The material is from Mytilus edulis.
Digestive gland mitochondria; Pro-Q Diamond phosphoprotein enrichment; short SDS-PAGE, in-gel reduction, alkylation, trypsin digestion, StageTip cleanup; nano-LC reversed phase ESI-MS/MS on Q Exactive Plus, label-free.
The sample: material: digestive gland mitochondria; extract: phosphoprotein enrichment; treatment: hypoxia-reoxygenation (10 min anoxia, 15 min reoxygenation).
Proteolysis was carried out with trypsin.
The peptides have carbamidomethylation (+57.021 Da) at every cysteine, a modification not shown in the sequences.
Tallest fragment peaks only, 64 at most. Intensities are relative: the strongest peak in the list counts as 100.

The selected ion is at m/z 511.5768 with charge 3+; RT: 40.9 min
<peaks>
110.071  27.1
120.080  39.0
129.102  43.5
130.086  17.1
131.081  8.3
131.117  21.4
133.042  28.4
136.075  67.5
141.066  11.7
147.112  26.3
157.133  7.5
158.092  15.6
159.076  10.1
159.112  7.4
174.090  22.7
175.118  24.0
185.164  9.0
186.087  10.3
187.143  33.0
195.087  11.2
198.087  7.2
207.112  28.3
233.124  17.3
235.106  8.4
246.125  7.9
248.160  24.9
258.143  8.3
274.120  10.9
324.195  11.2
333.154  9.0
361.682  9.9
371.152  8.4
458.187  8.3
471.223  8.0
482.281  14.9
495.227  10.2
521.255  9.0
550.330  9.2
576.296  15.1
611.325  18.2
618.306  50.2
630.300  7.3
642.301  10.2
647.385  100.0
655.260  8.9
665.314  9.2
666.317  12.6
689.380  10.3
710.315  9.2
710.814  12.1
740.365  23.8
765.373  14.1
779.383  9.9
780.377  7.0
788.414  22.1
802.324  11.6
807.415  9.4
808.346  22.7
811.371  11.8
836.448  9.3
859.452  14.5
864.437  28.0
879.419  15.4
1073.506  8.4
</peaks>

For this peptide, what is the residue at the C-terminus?
Lysine, written K.

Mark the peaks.
147.11 = y1+ | 248.16 = y2+ | 521.26 = y5+ | 618.31 = y6+ | 765.37 = y7+ | 879.42 = y8+ | 1073.51 = y10+ | 630.30 = y12++ | 710.32 = y13++ | 274.12 = b2+ | 129.10 = y1-H2O+ | 130.09 = y1-NH3+ | 246.13 = a2+ | 333.15 = a3+ | 371.15 = internal PGSE | 110.07 = imm. H | 120.08 = imm. F | 133.04 = imm. C(cam) | 710.81 = y13++ 13C

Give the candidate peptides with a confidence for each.
ICSVGHNFPGSETK
Confidence: almost certain, 99%

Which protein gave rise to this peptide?
long-chain-fatty-acid--CoA ligase (MEDL_51885, A0A8S3UBC2), residues 748 to 761.

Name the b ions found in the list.
b2.

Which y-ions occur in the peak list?
y1, y2, y5, y6, y7, y8, y10, y12 and y13.

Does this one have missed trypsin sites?
Zero missed sites.